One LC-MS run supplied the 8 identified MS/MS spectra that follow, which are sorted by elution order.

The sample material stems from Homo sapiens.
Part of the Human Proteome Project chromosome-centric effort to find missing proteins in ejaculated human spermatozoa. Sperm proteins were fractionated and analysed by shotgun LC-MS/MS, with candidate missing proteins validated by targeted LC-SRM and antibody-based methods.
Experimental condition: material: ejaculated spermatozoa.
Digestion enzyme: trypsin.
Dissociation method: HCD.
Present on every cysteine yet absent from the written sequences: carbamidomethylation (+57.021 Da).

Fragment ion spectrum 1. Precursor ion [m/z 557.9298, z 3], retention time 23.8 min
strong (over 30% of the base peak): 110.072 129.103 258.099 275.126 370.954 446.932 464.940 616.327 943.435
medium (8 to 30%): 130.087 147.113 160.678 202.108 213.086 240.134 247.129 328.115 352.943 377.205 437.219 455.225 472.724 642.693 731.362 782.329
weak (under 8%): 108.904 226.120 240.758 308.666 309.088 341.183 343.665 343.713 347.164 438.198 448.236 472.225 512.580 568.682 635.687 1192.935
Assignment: HHPDKNPDDPAATEK (0.99)
Precursor error: +1.6 ppm
Matched intensity: 58%
Order not shown by the fragments: P3-N6, P7-D8, P10-A11, T13-E14
Interpreted peaks: y1 at 147.113; y3 at 377.205; y4 at 448.236; y6 at 616.327; y6²⁺ at 308.666; y7 at 731.362; y9 at 943.435; y9²⁺ at 472.225; b2 at 275.126; y1-H2O at 129.103; y1-NH3 at 130.087; a2 at 247.129; PD internal at 213.086; PAA internal at 240.134; PDD internal at 328.115; PDK internal at 341.183; PDKN internal at 455.225; immonium H at 110.072; y9²⁺ isotope at 472.724

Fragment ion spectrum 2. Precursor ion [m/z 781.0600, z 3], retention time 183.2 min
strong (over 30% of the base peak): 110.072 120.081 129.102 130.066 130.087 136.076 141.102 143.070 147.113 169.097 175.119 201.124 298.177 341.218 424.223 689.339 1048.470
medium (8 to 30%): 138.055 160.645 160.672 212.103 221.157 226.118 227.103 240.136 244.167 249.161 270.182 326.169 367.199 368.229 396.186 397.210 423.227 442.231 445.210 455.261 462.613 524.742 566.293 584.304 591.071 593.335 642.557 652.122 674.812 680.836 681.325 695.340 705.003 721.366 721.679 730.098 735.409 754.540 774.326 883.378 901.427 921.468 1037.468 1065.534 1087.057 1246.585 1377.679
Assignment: APPQ[Deamidated]VAVAAGTPNTSGSIHENPPK (0.85)
Precursor error: -5.5 ppm
Matched intensity: 46%
Order not shown by the fragments: A1-P2, P3-A8, A9-T11, P12-T14, S15-G16, S17-I18
Interpreted peaks: y1 at 147.113; y2 at 244.167; y3 at 341.218; y4 at 455.261; y5 at 584.304; y6 at 721.366; y8 at 921.468; y10 at 1065.534; y13 at 1377.679; y13²⁺ at 689.339; y22²⁺ at 1087.057; b2 at 169.097; b8 at 735.409; y1-H2O at 129.102; y1-NH3 at 130.087; y5-H2O at 566.293; y13-NH3²⁺ at 680.836; a2 at 141.102; VAV internal at 270.182; PQ[Deamidated]V internal at 326.169; PQ[Deamidated]VA internal at 397.210; PPQ[Deamidated]V internal at 423.227; immonium H at 110.072

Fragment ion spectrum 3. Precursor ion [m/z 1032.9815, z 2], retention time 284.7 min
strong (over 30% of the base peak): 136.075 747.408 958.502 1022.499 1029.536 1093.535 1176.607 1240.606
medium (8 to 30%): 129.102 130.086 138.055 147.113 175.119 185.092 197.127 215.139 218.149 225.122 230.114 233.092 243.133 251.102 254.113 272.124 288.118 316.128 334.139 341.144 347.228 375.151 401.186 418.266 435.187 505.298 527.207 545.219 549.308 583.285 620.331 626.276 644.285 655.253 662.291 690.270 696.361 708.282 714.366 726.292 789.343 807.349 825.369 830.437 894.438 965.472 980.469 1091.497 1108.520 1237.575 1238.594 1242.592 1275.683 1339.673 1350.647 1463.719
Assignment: YSTTSDAVFAGAM[Oxidation]PTMASIK (0.99)
Precursor error: -2.9 ppm
Matched intensity: 62%
Order not shown by the fragments: Y1-S2, T3-D6, P14-T15, S18-I19
Interpreted peaks: y1 at 147.113; y3 at 347.228; y4 at 418.266; y5 at 549.308; y7 at 747.408; y8 at 894.438; y9 at 965.472; y10 at 1022.499; y11 at 1093.535; y12 at 1240.606; y13 at 1339.673; b2 at 251.102; b6 at 655.253; b7 at 726.292; b8 at 825.369; y1-H2O at 129.102; y1-NH3 at 130.086; y8-CH4SO at 830.437; y10-CH4SO at 958.502; y11-CH4SO at 1029.536; y12-CH4SO at 1176.607; b2-H2O at 233.092; b3-H2O at 334.139; b4-H2O at 435.187; b7-H2O at 708.282; b8-H2O at 807.349; TSDA internal at 375.151; PTMA internal at 401.186; immonium Y at 136.075

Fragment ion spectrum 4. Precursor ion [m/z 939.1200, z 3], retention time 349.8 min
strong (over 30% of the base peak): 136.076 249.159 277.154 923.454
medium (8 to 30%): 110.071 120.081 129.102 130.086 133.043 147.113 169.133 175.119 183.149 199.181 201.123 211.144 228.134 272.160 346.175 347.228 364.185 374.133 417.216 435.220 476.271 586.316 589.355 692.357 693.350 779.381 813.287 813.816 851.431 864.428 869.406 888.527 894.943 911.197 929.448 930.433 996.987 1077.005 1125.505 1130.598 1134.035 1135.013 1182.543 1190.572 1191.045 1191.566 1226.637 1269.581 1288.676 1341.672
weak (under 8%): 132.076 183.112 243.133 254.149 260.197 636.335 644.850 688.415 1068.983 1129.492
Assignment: YISALNCFGSCSLDSNHSLVLESLK isolated at M+1 (0.90)
Matched intensity: 68%
Order not shown by the fragments: Y1-I2, C11-H17, S18-L19
Interpreted peaks: y1 at 147.113; y2 at 260.197; y3 at 347.228; y4 at 476.271; y5 at 589.355; y6 at 688.415; y8 at 888.527; y15²⁺ at 851.431; y16²⁺ at 894.943; y17²⁺ at 923.454; y18²⁺ at 996.987; y19²⁺ at 1077.005; y20²⁺ at 1134.035; y21²⁺ at 1190.572; b2 at 277.154; b3 at 364.185; b4 at 435.220; y1-H2O at 129.102; y1-NH3 at 130.086; y20-NH3²⁺ at 1125.505; b3-H2O at 346.175; b4-H2O at 417.216; a2 at 249.159; IS-H2O internal at 183.112; IS internal at 201.123; LN internal at 228.134; LE internal at 243.133; ISA-H2O internal at 254.149; ISA internal at 272.160; immonium H at 110.071; immonium F at 120.081; immonium C(cam) at 133.043; immonium Y at 136.076

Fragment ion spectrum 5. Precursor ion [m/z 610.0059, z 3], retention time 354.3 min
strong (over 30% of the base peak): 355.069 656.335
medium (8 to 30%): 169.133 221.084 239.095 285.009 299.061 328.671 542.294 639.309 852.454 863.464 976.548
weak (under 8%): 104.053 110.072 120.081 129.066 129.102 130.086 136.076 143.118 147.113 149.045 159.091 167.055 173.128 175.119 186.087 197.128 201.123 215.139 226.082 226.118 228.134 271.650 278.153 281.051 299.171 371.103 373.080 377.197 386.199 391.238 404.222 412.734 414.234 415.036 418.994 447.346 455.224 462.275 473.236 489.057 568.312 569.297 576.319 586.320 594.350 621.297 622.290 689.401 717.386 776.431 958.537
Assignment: KGDIQNPVLSSINAIMK (0.99)
Precursor error: +1.9 ppm
Matched intensity: 42%
Order not shown by the fragments: K1-I4
Interpreted peaks: y1 at 147.113; y2 at 278.153; y3 at 391.238; y4 at 462.275; y5 at 576.319; y6 at 689.401; y7 at 776.431; y8 at 863.464; y9 at 976.548; b4 at 414.234; b5 at 542.294; b5²⁺ at 271.650; b6 at 656.335; b6²⁺ at 328.671; b7²⁺ at 377.197; b8 at 852.454; y1-H2O at 129.102; y1-NH3 at 130.086; y9-H2O at 958.537; b6-NH3 at 639.309; INA internal at 299.171; immonium M at 104.053

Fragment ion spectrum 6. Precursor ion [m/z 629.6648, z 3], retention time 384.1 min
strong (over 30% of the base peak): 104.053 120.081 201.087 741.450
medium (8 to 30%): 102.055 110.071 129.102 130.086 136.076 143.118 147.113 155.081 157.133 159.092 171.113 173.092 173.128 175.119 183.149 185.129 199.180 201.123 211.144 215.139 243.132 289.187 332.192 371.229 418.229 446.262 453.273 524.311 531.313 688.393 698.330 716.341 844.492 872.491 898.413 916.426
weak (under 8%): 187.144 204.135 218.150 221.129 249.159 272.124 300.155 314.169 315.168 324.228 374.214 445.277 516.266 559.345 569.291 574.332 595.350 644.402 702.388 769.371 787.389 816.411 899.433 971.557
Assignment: AEAETTLAEVMPILEAAK (0.99)
Precursor error: +1.0 ppm
Matched intensity: 67%
Order not shown by the fragments: A1-E2, E4-L7
Interpreted peaks: y1 at 147.113; y2 at 218.150; y3 at 289.187; y4 at 418.229; y5 at 531.313; y6 at 644.402; y7 at 741.450; y7²⁺ at 371.229; y8 at 872.491; y9 at 971.557; b2 at 201.087; b3 at 272.124; b7 at 716.341; b8 at 787.389; b9 at 916.426; y1-H2O at 129.102; y1-NH3 at 130.086; y2-NH3 at 201.123; b7-H2O at 698.330; b8-H2O at 769.371; b9-H2O at 898.413; a2 at 173.092; LA-CO internal at 157.133; PI-CO internal at 183.149; LA internal at 185.129; TL-CO internal at 187.144; PI internal at 211.144; TL internal at 215.139; LE internal at 243.132; AEV internal at 300.155; LAE internal at 314.169; PIL internal at 324.228; PILE internal at 453.273; PILEA internal at 524.311; immonium E at 102.055; immonium M at 104.053

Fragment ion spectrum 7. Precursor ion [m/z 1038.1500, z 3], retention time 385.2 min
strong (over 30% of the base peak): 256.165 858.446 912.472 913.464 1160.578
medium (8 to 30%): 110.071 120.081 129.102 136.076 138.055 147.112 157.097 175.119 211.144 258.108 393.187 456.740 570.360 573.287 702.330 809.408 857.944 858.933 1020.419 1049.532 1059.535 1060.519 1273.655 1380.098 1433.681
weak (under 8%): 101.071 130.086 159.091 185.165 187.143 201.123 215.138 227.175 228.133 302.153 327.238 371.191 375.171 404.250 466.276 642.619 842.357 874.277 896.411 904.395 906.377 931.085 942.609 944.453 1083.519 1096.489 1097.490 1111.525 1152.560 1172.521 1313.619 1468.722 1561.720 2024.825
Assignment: VGVVDCFDTSTGDVVQCITFPIEFNHR (0.90)
Precursor error: -4.8 ppm
Matched intensity: 52%
Order not shown by the fragments: V1-G2, V4-T9, S10-Q16, P21-I22, F24-H26
Interpreted peaks: y1 at 175.119; y4 at 573.287; y5 at 702.330; y7 at 912.472; y7²⁺ at 456.740; y8 at 1059.535; y9 at 1160.578; y10 at 1273.655; y11 at 1433.681; y18²⁺ at 1060.519; b2 at 157.097; b3 at 256.165; a2 at 129.102; IT-CO internal at 187.143; PI internal at 211.144; IT internal at 215.138; VQ internal at 228.133; GVVD internal at 371.191; CIT internal at 375.171; immonium Q at 101.071; immonium H at 110.071; immonium F at 120.081

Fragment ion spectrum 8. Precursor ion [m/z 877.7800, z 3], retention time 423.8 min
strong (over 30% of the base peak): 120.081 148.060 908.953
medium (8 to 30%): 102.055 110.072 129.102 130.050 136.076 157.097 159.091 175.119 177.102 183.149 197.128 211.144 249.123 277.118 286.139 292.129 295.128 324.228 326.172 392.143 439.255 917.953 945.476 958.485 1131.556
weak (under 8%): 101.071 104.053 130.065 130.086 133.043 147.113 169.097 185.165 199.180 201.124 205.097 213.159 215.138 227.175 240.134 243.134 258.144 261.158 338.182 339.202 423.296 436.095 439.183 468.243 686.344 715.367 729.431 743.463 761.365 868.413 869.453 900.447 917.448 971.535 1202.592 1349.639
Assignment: FEDPILVPLQEFAWHQYLQEK isolated at M+1 (0.90)
Matched intensity: 54%
Order not shown by the fragments: F1-E2, P4-L6, P8-F12, H15-E20
Interpreted peaks: y1 at 147.113; y7 at 945.476; y8 at 1131.556; y9 at 1202.592; y14²⁺ at 908.953; y15²⁺ at 958.485; b2 at 277.118; b3 at 392.143; b6 at 715.367; y1-H2O at 129.102; y1-NH3 at 130.086; y2-H2O at 258.144; y14-NH3²⁺ at 900.447; a2 at 249.123; PIL internal at 324.228; DPI internal at 326.172; PLQ internal at 339.202; PILV internal at 423.296; DPIL internal at 439.255; PLQE internal at 468.243; immonium Q at 101.071; immonium E at 102.055; immonium H at 110.072; immonium F at 120.081; immonium Y at 136.076; immonium W at 159.091